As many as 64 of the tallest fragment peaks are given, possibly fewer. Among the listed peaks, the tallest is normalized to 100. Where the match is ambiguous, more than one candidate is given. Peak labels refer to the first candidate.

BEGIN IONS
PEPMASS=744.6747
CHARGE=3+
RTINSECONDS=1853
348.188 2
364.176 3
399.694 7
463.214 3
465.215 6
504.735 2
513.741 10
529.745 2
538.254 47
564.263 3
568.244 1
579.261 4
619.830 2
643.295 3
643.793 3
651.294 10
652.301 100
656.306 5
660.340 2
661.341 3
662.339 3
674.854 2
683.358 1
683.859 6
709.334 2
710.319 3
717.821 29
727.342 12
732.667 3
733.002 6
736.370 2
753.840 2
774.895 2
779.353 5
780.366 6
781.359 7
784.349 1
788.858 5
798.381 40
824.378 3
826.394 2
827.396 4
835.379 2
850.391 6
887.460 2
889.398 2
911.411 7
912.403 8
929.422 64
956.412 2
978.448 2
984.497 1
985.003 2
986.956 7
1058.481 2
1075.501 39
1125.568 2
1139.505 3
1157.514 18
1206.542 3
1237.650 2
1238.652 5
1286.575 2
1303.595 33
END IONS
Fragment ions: {"y3": 348.188, "y4": 463.214, "y5": 564.263, "y6": 651.294, "y7": 779.353, "y8": 850.391, "y9": 978.448, "y10": 1075.501, "y10 2+": 538.254, "y11": 1206.542, "y12": 1303.595, "y12 2+": 652.301, "y13 2+": 717.821, "y15 2+": 788.858, "y16 2+": 824.378, "y19 2+": 986.956, "b6": 656.306, "b7": 727.342, "b8": 798.381, "b9": 929.422, "b11": 1157.514, "y10-NH3": 1058.481, "y10-NH3 2+": 529.745, "y12-NH3": 1286.575, "y12-H2O 2+": 643.295, "y12-NH3 2+": 643.793, "b5-NH3": 568.244, "b7-H2O": 709.334, "b7-NH3": 710.319, "b8-H2O": 780.366, "b8-NH3": 781.359, "b9-H2O": 911.411, "b9-NH3": 912.403, "b11-H2O": 1139.505}
Top hit: QMPVEAAAMPMPQAQSTDSNK
Probability: 99%
Lower-ranked matches: none
Modified residues: none
From protein: Biotin carboxyl carrier protein of acetyl-CoA carboxylase (accB, A0A0H3JRK8)
Taxon: Staphylococcus aureus
Precursor neutral mass: 2231.002 Da

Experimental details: Material from Staphylococcus aureus was analysed. Conditions of this sample: strain: USA300 JE2; material: cells; medium: tryptic soy agar with 100 mM MgCl2; time: 24 h growth; extract: streptavidin enrichment of probe-labelled proteins. Enzyme used for proteolysis: trypsin. Fragmentation was carried out by CID, with LTQ Orbitrap as the instrument.